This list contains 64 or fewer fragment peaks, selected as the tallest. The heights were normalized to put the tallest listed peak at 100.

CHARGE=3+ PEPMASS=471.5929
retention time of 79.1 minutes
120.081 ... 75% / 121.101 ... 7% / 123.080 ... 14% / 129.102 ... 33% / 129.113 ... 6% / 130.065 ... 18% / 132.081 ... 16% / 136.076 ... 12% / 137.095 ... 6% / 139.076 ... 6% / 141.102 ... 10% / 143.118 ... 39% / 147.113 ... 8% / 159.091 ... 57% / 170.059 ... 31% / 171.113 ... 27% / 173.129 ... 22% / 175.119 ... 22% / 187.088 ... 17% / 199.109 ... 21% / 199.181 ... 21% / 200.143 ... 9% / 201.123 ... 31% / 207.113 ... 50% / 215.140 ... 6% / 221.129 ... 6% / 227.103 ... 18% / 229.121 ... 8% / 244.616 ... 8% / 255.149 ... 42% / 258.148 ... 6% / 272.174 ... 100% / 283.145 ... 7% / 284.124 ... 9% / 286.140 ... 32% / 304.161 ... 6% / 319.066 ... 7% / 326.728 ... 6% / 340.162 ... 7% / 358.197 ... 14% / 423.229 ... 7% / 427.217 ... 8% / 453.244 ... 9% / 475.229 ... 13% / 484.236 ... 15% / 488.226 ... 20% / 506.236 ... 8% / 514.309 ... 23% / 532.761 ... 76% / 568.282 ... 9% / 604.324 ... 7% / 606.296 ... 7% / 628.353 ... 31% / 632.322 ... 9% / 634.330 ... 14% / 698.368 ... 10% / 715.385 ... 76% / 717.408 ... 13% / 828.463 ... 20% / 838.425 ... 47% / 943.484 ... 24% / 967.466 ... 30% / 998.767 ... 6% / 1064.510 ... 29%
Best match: WIGLDLSNGK[Carbamidomethyl]PR - likely
Identified fragments: [(272.174, "y2"), (715.385, "y6"), (159.091, "imm(W)"), (255.149, "y2-NH3"), (286.140, "GLD internal"), (628.353, "y5"), (943.484, "y8"), (514.309, "y4"), (175.119, "y1"), (828.463, "y7"), (358.197, "y6++"), (698.368, "y6-NH3"), (129.113, "imm(R)")]

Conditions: Proteolysis: trypsin. Fragmented by HCD.